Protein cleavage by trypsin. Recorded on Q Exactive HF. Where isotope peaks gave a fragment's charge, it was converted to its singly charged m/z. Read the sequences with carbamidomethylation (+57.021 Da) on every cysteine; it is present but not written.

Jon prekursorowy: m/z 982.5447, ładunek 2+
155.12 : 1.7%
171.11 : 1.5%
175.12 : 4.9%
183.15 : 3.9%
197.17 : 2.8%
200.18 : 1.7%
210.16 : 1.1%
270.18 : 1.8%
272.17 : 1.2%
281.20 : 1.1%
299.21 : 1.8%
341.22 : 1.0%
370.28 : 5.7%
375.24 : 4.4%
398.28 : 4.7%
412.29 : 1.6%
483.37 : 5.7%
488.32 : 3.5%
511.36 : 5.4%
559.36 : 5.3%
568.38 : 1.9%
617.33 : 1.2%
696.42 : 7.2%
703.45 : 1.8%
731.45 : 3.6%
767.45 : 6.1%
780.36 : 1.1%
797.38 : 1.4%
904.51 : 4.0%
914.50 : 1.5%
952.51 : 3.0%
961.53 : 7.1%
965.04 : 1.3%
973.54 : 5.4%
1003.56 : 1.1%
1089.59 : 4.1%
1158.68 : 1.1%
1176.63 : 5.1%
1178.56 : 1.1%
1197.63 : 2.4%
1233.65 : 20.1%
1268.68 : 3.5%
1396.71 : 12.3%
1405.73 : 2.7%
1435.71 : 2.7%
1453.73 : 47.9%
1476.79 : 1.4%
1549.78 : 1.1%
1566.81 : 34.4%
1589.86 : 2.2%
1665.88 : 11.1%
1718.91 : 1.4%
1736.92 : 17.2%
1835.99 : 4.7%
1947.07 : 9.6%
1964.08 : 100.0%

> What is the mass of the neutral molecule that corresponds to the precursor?
Using (m/z − 1.00728) × 2, the mass is 1963.075 Da.

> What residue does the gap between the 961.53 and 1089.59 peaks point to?
Delta = 128.06; match: glutamine (Q) (residue mass 128.06).

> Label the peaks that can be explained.
y1 +R at 175.12, y3 +SL at 375.24, y4 +L at 488.32, y5 +A at 559.36, y6 +H at 696.42, y7 +A at 767.45, y8 +H at 904.51, y9 +G at 961.53, y10 +Q at 1089.59, y11 +S at 1176.63, y12 +G at 1233.65, y12++ at 617.33, y13 +Y at 1396.71, y14 +G at 1453.73, y15 +L at 1566.81, y16 +V at 1665.88, y17 +A at 1736.92, y18 +V at 1835.99, b3 +KVA at 299.21, b4 +V at 398.28, b5 +L at 511.36, b6 +G at 568.38, b7 +Y at 731.45, b10 +GSQ at 1003.56, b12 +GH at 1197.63, b13 +A at 1268.68, b14 +H at 1405.73, b16 +AL at 1589.86, y14-H2O at 1435.71, y15-NH3 at 1549.78, y17-H2O at 1718.91, b2-H2O at 210.16, b3-H2O at 281.20, a2 at 200.18, a4 at 370.28, a5 at 483.37, a7 at 703.45, precursor-H2O++ at 973.54, precursor at 1964.08, int. VA at 171.11, int. VAV at 270.18, int. AVLG at 341.22

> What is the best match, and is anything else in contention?
KVAVLGYGSQGHAHALSLR - 99%

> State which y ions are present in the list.
y1, y3, y4, y5, y6, y7, y8, y9, y10, y11, y12, y13, y14, y15, y16, y17 and y18.

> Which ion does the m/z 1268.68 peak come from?
The peak at m/z 1268.68 is assigned to b13, which represents the first 13 residues (KVAVLGYGSQGHA), charge 1+.

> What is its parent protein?
Ketol-acid reductoisomerase (NADP(+)) (ilvC, A0ABY3YYL1), residues 19 to 37.

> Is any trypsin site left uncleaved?
Cleavage did not occur after K1; the total is 1.